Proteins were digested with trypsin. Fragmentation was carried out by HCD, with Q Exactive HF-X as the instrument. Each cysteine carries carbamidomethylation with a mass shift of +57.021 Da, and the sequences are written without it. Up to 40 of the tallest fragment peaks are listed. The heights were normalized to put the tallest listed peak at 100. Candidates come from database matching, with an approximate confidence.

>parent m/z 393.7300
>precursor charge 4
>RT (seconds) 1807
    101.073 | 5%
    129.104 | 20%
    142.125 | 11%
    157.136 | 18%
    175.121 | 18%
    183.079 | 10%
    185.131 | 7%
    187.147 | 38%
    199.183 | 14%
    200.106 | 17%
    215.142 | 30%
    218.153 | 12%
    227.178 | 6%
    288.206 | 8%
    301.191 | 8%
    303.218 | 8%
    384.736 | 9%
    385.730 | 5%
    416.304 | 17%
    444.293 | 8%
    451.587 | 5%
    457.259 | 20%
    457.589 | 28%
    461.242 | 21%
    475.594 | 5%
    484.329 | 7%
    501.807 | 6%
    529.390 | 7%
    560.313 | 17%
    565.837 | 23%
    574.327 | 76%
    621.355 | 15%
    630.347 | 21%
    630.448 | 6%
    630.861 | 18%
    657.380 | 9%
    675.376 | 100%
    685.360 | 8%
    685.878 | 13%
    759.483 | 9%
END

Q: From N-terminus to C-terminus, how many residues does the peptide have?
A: Its length is 14 residues.

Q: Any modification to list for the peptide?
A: The answer is no.

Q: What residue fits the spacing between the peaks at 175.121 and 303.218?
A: The observed gap, 128.097, agrees with the residue mass of lysine (K), 128.095.

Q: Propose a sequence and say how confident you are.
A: LAQEGADKETILKR [very strong]

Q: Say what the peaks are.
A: imm(Q) 101.073 | a2 157.136 | y1 175.121 | b2 185.131 | y2 303.218 | y3 416.304 | y7²⁺ 444.293 | y8²⁺ 501.807 | y4 529.390 | y10²⁺ 565.837 | y11-H2O²⁺ 621.355 | y12-NH3²⁺ 685.878 | y6 759.483

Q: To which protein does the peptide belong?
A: DegV family protein (RAK27_17805, A0AAW9K8J9, Carnobacterium maltaromaticum), residues 133 to 146.

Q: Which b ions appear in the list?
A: b2.